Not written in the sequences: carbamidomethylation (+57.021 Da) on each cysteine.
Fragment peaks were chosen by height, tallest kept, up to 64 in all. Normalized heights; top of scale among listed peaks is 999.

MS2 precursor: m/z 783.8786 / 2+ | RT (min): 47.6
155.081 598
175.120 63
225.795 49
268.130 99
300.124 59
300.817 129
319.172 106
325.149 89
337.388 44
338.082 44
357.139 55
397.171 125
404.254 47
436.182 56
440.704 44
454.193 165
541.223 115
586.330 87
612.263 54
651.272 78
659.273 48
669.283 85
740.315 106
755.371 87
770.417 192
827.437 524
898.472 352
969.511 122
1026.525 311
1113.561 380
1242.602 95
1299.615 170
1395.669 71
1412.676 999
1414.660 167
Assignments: 175.12 = y1 +R, 319.17 = y3 +GS, 586.33 = y6 +GPI, 770.42 = y8 +PS, 827.44 = y9 +G, 898.47 = y10 +A, 969.51 = y11 +A, 1026.53 = y12 +G, 1113.56 = y13 +S, 1242.60 = y14 +E, 1299.62 = y15 +G, 1412.68 = y16 +P[Oxidation], 755.37 = y17++ +P, 155.08 = b2 +GP, 268.13 = b3 +P[Oxidation], 325.15 = b4 +G, 454.19 = b5 +E, 541.22 = b6 +S, 669.28 = b8 +GA, 740.32 = b9 +A, 1395.67 = y16-NH3, 436.18 = b5-H2O, 651.27 = b8-H2O, 397.17 = internal PP[Oxidation]GE
Potential peptides: {"GPP[Oxidation]GESGAAGPSGPIGSR": "90%"}
Mods: oxidation on P3 | Elemental formula: C64H103N21O25 | Theoretical neutral mass: 1565.7434 Da | Bonds covered: 13 of 17 | Species: Rattus norvegicus | Residues the ladder does not order: P11-S12, G13-I15, G16-S17

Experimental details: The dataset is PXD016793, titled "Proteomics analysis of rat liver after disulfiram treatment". Origin (species): Rattus norvegicus. The study asks how long-term dietary disulfiram changes the liver proteome in relation to its anti-obesity effects. Male Sprague-Dawley rats were fed standard diet alone or supplemented with a low or high dose of disulfiram for 12 weeks (8 per group). Livers were analysed by label-free proteomics. Experimental condition: strain: Sprague-Dawley; material: liver; treatment: disulfiram; dose: 100 mg/kg body weight; medium: standard diet; time: 12 weeks. The digestion used trypsin. Instrument: Q Exactive (fragmentation by HCD).